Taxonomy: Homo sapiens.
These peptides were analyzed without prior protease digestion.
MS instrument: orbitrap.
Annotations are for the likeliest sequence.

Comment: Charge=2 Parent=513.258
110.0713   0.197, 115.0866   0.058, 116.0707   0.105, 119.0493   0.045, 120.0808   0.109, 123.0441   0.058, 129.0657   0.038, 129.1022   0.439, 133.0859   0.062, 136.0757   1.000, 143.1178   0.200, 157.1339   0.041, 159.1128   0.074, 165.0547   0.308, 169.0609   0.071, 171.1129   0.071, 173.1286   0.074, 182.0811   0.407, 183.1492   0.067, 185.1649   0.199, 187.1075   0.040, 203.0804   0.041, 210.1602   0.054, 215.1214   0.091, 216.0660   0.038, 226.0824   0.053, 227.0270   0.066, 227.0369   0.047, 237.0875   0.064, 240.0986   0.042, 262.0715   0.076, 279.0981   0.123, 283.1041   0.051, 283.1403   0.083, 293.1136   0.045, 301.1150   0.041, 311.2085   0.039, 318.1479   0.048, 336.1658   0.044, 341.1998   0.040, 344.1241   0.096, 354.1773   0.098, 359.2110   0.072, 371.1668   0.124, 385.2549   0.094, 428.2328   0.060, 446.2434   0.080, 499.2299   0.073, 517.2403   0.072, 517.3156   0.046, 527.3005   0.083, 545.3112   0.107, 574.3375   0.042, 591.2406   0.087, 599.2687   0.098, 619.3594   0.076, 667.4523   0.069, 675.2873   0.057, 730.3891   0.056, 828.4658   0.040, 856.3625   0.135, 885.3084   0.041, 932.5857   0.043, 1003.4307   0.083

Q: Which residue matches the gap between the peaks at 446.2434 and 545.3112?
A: Between the peaks lies a gap of 99.0678, matching valine (V), for which the residue mass is 99.0684.

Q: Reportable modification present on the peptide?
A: No, nothing to report.

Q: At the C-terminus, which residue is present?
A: Y (tyrosine).

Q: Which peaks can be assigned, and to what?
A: y1 +Y at 182.0811; b3 +KVM at 359.2110; b4 +S at 446.2434; b5 +V at 545.3112; b7 +GQ at 730.3891; y2-NH3 at 279.0981; b2-H2O at 210.1602; b3-H2O at 341.1998; b4-H2O at 428.2328; b5-H2O at 527.3005; a5 at 517.3156; VMS internal at 318.1479; immonium Y at 136.0757

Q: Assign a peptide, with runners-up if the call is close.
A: KVMSVGQNY
How sure: 99%
Competing matches: none in contention

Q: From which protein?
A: Signal-transducing adaptor protein 1 (STAP1, Q9ULZ2), residues 228 to 236.

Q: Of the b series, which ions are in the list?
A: b3, b4, b5 and b7.

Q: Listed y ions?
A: y1.

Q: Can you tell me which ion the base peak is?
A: The ion immonium Y gives the peak at m/z 136.0757; it corresponds to the immonium ion of tyrosine.